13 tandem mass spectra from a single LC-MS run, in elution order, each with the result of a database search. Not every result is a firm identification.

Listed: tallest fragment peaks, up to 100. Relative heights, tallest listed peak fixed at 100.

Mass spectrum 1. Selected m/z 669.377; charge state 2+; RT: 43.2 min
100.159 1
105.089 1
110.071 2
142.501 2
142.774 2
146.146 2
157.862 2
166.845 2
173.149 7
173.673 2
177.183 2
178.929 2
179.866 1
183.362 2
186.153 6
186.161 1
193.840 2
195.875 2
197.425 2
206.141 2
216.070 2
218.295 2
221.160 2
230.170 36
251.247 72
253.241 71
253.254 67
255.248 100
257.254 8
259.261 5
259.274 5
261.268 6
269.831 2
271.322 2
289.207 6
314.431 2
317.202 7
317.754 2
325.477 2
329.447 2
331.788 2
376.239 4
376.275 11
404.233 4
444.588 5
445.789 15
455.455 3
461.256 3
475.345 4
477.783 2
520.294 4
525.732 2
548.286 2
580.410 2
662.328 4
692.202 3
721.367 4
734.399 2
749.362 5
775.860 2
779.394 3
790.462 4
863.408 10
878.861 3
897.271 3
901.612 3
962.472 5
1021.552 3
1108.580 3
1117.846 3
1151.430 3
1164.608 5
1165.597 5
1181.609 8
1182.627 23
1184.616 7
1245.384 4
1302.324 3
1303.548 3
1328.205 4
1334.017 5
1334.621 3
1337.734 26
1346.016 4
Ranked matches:
1) [+229.1629]-SSGSGGSNVK[+229.1629] | strong, 90%
PTMs: a TMT 6/10/11-plex tag on the N-terminus and a TMT 6/10/11-plex tag on K10 | Molecular formula: C49[13C]8H98N14[15N]2O20 | Monoisotopic mass: 1336.7352 Da
Assignments:
m/z 230.170: cleaved tag
m/z 289.207: a1
m/z 317.202: b1
m/z 376.239: a2
m/z 376.275: y1
m/z 404.233: b2
m/z 461.256: b3
m/z 475.345: y2
m/z 520.294: a4
m/z 548.286: b4
m/z 662.328: b6
m/z 721.367: a7
m/z 749.362: b7
m/z 790.462: y6
m/z 863.408: b8
m/z 962.472: b9
m/z 1021.552: y9
m/z 1337.734: p

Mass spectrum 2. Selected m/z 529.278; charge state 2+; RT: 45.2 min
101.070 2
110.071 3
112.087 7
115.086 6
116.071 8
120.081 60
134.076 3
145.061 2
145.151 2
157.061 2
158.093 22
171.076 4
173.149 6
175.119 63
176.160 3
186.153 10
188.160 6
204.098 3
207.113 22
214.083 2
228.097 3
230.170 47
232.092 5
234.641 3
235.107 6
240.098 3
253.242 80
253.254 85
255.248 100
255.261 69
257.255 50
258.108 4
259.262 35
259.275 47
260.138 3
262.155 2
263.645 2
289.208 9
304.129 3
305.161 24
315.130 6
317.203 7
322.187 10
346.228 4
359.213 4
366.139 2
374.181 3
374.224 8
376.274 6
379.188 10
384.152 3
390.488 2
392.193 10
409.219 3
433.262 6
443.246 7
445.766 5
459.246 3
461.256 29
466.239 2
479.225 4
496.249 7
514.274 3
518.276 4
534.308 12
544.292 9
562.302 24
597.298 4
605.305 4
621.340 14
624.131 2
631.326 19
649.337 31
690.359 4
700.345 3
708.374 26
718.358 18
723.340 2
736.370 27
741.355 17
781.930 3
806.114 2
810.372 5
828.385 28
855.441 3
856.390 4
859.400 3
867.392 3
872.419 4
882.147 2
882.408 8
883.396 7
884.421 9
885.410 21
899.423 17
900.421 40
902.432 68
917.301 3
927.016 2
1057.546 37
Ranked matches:
1) [+229.1629]-SGSTSSFR | very strong, 99%
PTMs: a TMT 6/10/11-plex tag on the N-terminus | Molecular formula: C41[13C]4H73N12[15N]O16 | Monoisotopic mass: 1056.5403 Da
Assignments:
m/z 112.087: immonium R-NH3
m/z 120.081: immonium F
m/z 158.093: y1-NH3
m/z 175.119: y1
m/z 230.170: cleaved tag
m/z 289.208: a1
m/z 305.161: y2-NH3
m/z 317.203: b1
m/z 322.187: y2
m/z 346.228: a2
m/z 374.224: b2
m/z 392.193: y3-NH3
m/z 409.219: y3
m/z 433.262: a3
m/z 443.246: b3-H2O
m/z 461.256: b3
m/z 479.225: y4-NH3
m/z 496.249: y4
m/z 534.308: a4
m/z 544.292: b4-H2O
m/z 562.302: b4
m/z 597.298: y5
m/z 621.340: a5
m/z 631.326: b5-H2O
m/z 649.337: b5
m/z 708.374: a6
m/z 718.358: b6-H2O
m/z 723.340: y7-H2O
m/z 736.370: b6
m/z 741.355: y7
m/z 1057.546: p

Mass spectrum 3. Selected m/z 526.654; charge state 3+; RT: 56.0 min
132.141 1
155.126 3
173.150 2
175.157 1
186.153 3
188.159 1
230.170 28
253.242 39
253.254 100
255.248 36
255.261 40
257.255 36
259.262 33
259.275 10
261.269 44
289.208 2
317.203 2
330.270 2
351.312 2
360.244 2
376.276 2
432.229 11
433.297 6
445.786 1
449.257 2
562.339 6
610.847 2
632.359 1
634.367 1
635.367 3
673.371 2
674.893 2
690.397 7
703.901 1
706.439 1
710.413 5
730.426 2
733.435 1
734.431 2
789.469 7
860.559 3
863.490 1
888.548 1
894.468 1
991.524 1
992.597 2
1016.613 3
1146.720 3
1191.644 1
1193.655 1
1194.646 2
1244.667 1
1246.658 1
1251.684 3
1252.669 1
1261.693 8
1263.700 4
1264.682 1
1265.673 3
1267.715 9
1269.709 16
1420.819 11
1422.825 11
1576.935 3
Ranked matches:
1) [+229.1629]-SDK[+229.1629]VQEGK[+229.1629] | strong, 90%
PTMs: a TMT 6/10/11-plex tag on the N-terminus, a TMT 6/10/11-plex tag on K3 and a TMT 6/10/11-plex tag on K8 | Molecular formula: C60[13C]12H123N14[15N]3O21 | Monoisotopic mass: 1576.9393 Da
Assignments:
m/z 230.170: cleaved tag
m/z 289.208: a1
m/z 317.203: b1
m/z 376.276: y1
m/z 432.229: b2
m/z 433.297: y2
m/z 562.339: y3
m/z 673.371: y4-NH3
m/z 690.397: y4
m/z 789.469: y5
m/z 860.559: a4
m/z 888.548: b4
m/z 1016.613: b5
m/z 1146.720: y6

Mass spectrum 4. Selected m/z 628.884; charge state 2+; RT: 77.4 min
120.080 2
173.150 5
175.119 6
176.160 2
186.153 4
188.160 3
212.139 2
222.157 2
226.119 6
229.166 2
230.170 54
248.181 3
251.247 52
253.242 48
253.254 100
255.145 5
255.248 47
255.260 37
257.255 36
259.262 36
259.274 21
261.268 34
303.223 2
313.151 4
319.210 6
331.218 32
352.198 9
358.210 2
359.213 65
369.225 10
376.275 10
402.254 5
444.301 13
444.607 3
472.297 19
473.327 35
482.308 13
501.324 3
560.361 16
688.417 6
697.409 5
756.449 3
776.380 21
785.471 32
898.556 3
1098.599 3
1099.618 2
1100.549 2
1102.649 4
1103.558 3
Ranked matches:
1) [+229.1629]-EIPQSPK[+229.1629] | very strong, 99%
PTMs: a TMT 6/10/11-plex tag on the N-terminus and a TMT 6/10/11-plex tag on K7 | Molecular formula: C51[13C]8H99N11[15N]2O16 | Monoisotopic mass: 1255.7542 Da
Assignments:
m/z 230.170: cleaved tag
m/z 313.151: int(PQS)
m/z 331.218: a1
m/z 359.213: b1
m/z 376.275: y1
m/z 444.301: a2
m/z 472.297: b2
m/z 473.327: y2
m/z 560.361: y3
m/z 688.417: y4
m/z 697.409: b4
m/z 785.471: y5
m/z 898.556: y6
Probably mixed in: [+229.1629]-TAVC[+57.0215]DIPPR (2+), giving y1 175.119, y3 369.225, b2 402.254, y4 482.308, b3 501.324, b5 776.380

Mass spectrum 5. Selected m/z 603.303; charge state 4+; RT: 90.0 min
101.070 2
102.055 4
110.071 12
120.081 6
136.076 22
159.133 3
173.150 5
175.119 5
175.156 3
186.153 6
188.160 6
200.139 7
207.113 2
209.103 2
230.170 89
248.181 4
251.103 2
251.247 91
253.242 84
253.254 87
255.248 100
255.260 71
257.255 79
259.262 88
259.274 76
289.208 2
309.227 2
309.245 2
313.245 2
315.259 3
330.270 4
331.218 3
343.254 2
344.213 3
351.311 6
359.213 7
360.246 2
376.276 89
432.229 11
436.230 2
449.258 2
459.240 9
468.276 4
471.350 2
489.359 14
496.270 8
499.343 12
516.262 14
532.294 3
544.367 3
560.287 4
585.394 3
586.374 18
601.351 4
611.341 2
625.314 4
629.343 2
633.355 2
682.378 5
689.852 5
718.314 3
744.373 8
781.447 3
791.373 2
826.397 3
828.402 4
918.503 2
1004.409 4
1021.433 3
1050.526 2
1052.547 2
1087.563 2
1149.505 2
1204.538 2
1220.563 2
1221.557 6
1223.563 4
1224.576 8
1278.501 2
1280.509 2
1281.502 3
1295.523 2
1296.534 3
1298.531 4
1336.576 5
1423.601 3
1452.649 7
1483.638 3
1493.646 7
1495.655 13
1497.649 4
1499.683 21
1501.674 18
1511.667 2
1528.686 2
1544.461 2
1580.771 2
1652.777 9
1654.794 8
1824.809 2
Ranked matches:
1) [+229.1629]-NDGIDYTNNQQHVAHLWR | strong, 90%
PTMs: a TMT 6/10/11-plex tag on the N-terminus | Molecular formula: C102[13C]4H157N32[15N]O32 | Monoisotopic mass: 2409.1777 Da
Assignments:
m/z 101.070: immonium Q
m/z 110.071: immonium H
m/z 136.076: immonium Y
m/z 175.119: y1
m/z 230.170: cleaved tag
m/z 344.213: b1
m/z 459.240: b2
m/z 516.262: b3
m/z 601.351: a4
m/z 611.341: y4
m/z 629.343: b4
m/z 682.378: y5
m/z 744.373: b5
m/z 781.447: y6
m/z 918.503: y7

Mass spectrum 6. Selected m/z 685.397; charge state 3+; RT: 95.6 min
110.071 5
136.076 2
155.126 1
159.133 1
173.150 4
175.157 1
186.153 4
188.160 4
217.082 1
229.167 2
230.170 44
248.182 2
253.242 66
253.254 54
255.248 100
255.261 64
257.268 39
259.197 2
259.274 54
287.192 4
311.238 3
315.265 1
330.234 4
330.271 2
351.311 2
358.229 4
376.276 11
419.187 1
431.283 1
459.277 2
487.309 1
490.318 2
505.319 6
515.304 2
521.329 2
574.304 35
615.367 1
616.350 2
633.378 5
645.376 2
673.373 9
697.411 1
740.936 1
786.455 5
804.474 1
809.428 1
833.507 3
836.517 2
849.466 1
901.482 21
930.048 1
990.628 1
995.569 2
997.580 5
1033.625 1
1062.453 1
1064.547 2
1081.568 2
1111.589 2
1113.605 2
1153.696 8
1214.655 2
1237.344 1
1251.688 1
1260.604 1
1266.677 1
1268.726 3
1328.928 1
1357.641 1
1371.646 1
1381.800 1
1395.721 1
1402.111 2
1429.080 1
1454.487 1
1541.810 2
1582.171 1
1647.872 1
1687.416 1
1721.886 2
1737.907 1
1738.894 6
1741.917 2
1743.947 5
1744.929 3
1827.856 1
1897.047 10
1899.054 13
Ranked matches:
1) [+229.1629]-GATDVIDYK[+229.1629]QEK[+229.1629] | very strong, 99%
PTMs: a TMT 6/10/11-plex tag on the N-terminus, a TMT 6/10/11-plex tag on K9 and a TMT 6/10/11-plex tag on K12 | Molecular formula: C83[13C]12H155N18[15N]3O28 | Monoisotopic mass: 2053.1664 Da
Assignments:
m/z 136.076: immonium Y
m/z 230.170: cleaved tag
m/z 259.197: a1
m/z 287.192: b1
m/z 330.234: a2
m/z 358.229: b2
m/z 376.276: y1
m/z 431.283: a3
m/z 459.277: b3
m/z 487.309: y2-H2O
m/z 505.319: y2
m/z 574.304: b4
m/z 615.367: y3-H2O
m/z 616.350: y3-NH3
m/z 633.378: y3
m/z 645.376: a5
m/z 673.373: b5
m/z 740.936: y8++
m/z 786.455: b6
m/z 901.482: b7
m/z 990.628: y4
m/z 1064.547: b8
m/z 1153.696: y5
m/z 1251.688: y6-NH3
m/z 1268.726: y6
m/z 1381.800: y7

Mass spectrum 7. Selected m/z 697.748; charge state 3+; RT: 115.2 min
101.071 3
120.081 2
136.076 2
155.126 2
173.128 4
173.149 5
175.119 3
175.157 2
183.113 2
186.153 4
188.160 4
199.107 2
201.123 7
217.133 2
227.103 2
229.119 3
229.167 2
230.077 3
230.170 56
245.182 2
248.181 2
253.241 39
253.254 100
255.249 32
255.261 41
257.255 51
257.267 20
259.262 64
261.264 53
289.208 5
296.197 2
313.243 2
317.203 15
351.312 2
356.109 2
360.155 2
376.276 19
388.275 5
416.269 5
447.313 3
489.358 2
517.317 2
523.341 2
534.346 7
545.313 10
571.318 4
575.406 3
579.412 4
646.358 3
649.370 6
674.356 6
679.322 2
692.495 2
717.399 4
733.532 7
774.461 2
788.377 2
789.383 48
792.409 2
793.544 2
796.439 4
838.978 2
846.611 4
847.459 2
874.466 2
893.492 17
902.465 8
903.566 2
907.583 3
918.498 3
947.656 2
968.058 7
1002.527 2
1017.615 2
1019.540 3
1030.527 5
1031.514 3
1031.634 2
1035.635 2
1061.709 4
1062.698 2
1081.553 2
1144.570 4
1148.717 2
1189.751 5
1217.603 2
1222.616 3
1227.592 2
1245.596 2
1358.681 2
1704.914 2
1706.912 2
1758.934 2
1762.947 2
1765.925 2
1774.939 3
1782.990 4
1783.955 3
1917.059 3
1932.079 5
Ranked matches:
1) [+229.1629]-SVEEDIQNTLK[+229.1629]K[+229.1629] | very strong, 99%
PTMs: a TMT 6/10/11-plex tag on the N-terminus, a TMT 6/10/11-plex tag on K11 and a TMT 6/10/11-plex tag on K12 | Molecular formula: C83[13C]12H162N19[15N]3O29 | Monoisotopic mass: 2090.2192 Da
Assignments:
m/z 101.071: immonium Q
m/z 230.170: cleaved tag
m/z 289.208: a1
m/z 317.203: b1
m/z 376.276: y1
m/z 388.275: a2
m/z 416.269: b2
m/z 517.317: a3
m/z 545.313: b3
m/z 646.358: a4
m/z 674.356: b4
m/z 733.532: y2
m/z 789.383: b5
m/z 846.611: y3
m/z 874.466: a6
m/z 902.465: b6
m/z 947.656: y4
m/z 1002.527: a7
m/z 1030.527: b7
m/z 1061.709: y5
m/z 1144.570: b8
m/z 1189.751: y6
m/z 1227.592: b9-H2O
m/z 1245.596: b9
m/z 1358.681: b10

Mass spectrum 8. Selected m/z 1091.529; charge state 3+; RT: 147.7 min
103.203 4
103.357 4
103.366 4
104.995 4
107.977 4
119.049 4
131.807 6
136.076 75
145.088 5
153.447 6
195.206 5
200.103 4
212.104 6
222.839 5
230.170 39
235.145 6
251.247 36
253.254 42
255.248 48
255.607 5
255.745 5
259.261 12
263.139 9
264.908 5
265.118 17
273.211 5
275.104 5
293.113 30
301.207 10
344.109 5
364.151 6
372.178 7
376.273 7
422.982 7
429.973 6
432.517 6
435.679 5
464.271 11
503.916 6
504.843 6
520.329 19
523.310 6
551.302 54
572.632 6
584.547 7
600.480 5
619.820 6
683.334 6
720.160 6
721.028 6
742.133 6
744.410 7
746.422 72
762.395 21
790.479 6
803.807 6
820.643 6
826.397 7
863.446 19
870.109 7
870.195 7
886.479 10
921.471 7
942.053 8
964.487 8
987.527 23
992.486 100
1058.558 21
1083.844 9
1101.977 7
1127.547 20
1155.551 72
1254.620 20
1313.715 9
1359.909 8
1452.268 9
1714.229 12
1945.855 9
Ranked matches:
1) [+229.1629]-AYSPNTEYVYEYEAQLATGM[+15.9949]PEGSK[+229.1629] | strong, 90%
PTMs: a TMT 6/10/11-plex tag on the N-terminus, oxidation on M20 and a TMT 6/10/11-plex tag on K25 | Molecular formula: C140[13C]8H220N30[15N]2O49S | Monoisotopic mass: 3271.5637 Da
Assignments:
m/z 136.076: immonium Y
m/z 200.103: int(AQ)
m/z 212.104: int(PN)
m/z 230.170: cleaved tag
m/z 235.145: int(YV-CO)
m/z 263.139: int(YV)
m/z 265.118: int(EY-CO)
m/z 273.211: a1
m/z 275.104: int(EY-H2O)
m/z 293.113: int(EY)
m/z 301.207: b1
m/z 364.151: int(YEA)
m/z 376.273: y1
m/z 464.271: b2
m/z 520.329: y3
m/z 523.310: a3
m/z 551.302: b3
m/z 746.422: y5
m/z 762.395: b5
m/z 863.446: b6
m/z 886.479: y7-CH4SO
m/z 964.487: a7
m/z 987.527: y8-CH4SO
m/z 992.486: b7
m/z 1155.551: b8
m/z 1254.620: b9

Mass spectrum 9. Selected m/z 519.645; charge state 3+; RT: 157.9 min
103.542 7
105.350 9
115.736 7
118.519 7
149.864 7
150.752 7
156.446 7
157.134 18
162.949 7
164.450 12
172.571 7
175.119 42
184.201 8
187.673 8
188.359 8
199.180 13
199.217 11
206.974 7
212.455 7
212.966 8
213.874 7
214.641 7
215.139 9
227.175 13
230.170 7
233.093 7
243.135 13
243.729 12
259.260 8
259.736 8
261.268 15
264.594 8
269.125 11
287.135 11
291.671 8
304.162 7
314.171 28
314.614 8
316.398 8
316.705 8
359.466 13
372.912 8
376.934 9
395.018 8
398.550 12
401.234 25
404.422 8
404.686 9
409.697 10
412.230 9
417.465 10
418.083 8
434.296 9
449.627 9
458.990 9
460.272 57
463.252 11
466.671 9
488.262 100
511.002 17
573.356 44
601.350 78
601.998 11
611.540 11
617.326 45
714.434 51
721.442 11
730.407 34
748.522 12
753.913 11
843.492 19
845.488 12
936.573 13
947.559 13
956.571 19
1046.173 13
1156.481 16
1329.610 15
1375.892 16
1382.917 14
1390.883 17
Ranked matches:
1) [+229.1629]-LEEILHYVRR | moderate, 70%
2) none of these | very weak, 30%
Assignments:
m/z 175.119: y1
m/z 230.170: cleaved tag
m/z 573.356: a3
m/z 601.350: b3
m/z 714.434: b4
m/z 730.407: y5
m/z 843.492: y6
m/z 956.571: y7

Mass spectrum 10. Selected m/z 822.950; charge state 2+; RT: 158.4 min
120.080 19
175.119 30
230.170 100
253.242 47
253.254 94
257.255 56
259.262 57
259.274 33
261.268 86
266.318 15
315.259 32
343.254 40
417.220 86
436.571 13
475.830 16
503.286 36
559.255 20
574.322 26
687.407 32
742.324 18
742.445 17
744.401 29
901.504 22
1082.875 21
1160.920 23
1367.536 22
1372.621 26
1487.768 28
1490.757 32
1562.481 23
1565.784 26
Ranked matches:
1) [+229.1629]-LC[+57.0215]AIVDVIDQNR | very strong, 99%
PTMs: a TMT 6/10/11-plex tag on the N-terminus and carbamidomethylation on C2 | Molecular formula: C67[13C]4H122N19[15N]O22S | Monoisotopic mass: 1643.8868 Da
Assignments:
m/z 175.119: y1
m/z 230.170: cleaved tag
m/z 315.259: a1
m/z 343.254: b1
m/z 417.220: y3
m/z 503.286: b2
m/z 574.322: b3
m/z 687.407: b4
m/z 744.401: y6
m/z 901.504: b6

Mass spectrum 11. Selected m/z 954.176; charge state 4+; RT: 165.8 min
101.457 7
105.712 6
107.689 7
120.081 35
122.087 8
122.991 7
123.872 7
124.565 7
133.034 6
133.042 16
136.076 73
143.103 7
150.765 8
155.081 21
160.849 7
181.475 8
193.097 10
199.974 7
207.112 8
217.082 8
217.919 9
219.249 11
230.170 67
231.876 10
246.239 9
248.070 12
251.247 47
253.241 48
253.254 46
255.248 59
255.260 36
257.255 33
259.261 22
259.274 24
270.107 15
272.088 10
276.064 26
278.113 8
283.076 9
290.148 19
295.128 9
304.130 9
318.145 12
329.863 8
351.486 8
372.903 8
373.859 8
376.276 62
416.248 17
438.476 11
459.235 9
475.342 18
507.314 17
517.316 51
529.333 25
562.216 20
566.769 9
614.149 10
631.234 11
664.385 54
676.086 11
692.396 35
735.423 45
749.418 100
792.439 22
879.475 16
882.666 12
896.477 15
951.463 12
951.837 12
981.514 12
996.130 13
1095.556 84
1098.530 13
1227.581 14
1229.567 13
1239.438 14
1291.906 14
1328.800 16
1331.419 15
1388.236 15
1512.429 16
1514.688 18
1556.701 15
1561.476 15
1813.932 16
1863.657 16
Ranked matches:
1) [+229.1629]-STVFAGSTDYNDC[+57.0215]IFSC[+57.0215]DPGYEDSFGGC[+57.0215]VK[+229.1629] | strong, 90%
PTMs: a TMT 6/10/11-plex tag on the N-terminus, carbamidomethylation on C13, carbamidomethylation on C17, carbamidomethylation on C28 and a TMT 6/10/11-plex tag on K30 | Molecular formula: C159[13C]8H243N37[15N]2O57S3 | Monoisotopic mass: 3812.6686 Da
Assignments:
m/z 120.081: immonium F
m/z 133.042: immonium C(cam)
m/z 136.076: immonium Y
m/z 230.170: cleaved tag
m/z 270.107: int(DPG)
m/z 318.145: int(PGY)
m/z 376.276: y1
m/z 475.342: y2
m/z 517.316: b3
m/z 562.216: int(PGYED)
m/z 664.385: b4
m/z 692.396: y4
m/z 735.423: b5
m/z 749.418: y5
m/z 792.439: b6
m/z 879.475: b7
m/z 896.477: y6
m/z 1095.556: b9
m/z 1098.530: y8
m/z 1227.581: y9

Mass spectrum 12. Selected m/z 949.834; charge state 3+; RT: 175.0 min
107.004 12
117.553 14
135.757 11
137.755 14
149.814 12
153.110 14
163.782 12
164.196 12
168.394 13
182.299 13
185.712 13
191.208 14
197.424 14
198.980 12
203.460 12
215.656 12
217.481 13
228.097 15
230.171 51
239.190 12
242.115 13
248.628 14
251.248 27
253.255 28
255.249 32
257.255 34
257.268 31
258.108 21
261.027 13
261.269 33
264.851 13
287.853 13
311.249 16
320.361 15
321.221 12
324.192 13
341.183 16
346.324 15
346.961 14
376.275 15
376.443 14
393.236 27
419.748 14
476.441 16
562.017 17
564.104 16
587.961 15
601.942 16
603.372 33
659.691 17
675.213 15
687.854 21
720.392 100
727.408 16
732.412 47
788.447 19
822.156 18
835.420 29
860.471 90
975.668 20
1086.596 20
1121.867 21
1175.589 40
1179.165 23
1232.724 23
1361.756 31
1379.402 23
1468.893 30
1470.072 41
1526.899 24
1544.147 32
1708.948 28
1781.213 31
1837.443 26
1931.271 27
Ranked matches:
1) [+229.1629]-YPLEQLAVSAEELPSGVDPSC[+57.0215]K[+229.1629] | strong, 90%
PTMs: a TMT 6/10/11-plex tag on the N-terminus, carbamidomethylation on C21 and a TMT 6/10/11-plex tag on K22 | Molecular formula: C120[13C]8H205N27[15N]2O41S | Monoisotopic mass: 2846.4778 Da
Assignments:
m/z 230.171: cleaved tag
m/z 242.115: int(PSG)
m/z 341.183: int(PSGV)
m/z 376.275: y1
m/z 393.236: b1
m/z 603.372: b3
m/z 720.392: y4
m/z 732.412: b4
m/z 835.420: y5
m/z 860.471: b5
m/z 1175.589: y9

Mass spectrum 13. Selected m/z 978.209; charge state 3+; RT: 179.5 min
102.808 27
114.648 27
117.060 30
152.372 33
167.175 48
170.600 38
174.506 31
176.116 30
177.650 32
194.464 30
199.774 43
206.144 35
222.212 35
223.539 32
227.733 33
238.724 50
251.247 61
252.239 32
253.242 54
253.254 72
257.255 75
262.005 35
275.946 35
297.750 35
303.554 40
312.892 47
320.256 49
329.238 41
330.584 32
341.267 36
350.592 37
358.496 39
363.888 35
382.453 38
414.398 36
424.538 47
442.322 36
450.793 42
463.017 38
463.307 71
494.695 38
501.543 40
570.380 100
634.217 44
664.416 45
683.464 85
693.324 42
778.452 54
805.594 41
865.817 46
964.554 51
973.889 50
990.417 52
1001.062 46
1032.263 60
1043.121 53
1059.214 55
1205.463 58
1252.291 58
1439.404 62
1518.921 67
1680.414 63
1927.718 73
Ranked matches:
1) [+229.1629]-VIQIIDTLEPQSDISSSVDTVSK[+229.1629] | strong, 90%
PTMs: a TMT 6/10/11-plex tag on the N-terminus and a TMT 6/10/11-plex tag on K23 | Molecular formula: C122[13C]8H220N28[15N]2O45 | Monoisotopic mass: 2931.6058 Da
Assignments:
m/z 329.238: b1
m/z 442.322: b2
m/z 463.307: y2
m/z 570.380: b3
m/z 683.464: b4
m/z 778.452: y5
m/z 964.554: y7

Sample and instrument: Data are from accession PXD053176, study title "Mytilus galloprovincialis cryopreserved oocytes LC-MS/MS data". Sample origin: Mytilus galloprovincialis. Sample conditions: material: oocytes; multiplexed conditions: seawater control, DMSO 1.5 M, ethylene glycol 1.5 M, each cryoprotectant with flash freezing or monitored slow freezing; fraction: 4. Proteins were proteolysed with trypsin. For these measurements the instrument was LTQ Orbitrap Elite.